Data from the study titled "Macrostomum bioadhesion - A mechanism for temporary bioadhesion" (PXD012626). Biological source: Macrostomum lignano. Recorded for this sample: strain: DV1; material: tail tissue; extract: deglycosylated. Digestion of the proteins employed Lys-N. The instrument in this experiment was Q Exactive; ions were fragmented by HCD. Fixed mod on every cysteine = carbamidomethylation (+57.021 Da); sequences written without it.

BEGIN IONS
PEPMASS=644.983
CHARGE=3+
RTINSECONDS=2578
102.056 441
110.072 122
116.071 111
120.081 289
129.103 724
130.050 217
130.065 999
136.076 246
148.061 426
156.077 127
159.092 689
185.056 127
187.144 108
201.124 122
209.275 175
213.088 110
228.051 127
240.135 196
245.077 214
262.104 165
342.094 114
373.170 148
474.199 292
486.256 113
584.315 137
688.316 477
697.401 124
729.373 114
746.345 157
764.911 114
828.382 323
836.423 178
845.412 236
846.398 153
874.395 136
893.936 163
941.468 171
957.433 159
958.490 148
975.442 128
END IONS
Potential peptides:
1) KEDLSDWTLVRNVDNE (99%)
Mods: none
Formula: C82H129N23O31
Matched intensity: 55%
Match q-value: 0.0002
Observed mass: 1931.927 Da
Fragment assignments: 102.056 [imm. E]; 130.050 [y1-18]; 148.061 [y1]; 159.092 [imm. W]; 201.124 [LS internal]; 240.135 [b2-18]; 245.077 [y2-17]; 262.104 [y2]; 373.170 [b3]; 486.256 [b4]; 688.316 [b6]; 729.373 [b12(2+)]; 746.345 [y6]; 828.382 [y7-17]; 836.423 [b14(2+)]; 845.412 [y7]; 846.398 [a7]; 874.395 [b7]; 941.468 [y8-17]; 957.433 [b8-18]; 958.490 [y8]; 975.442 [b8]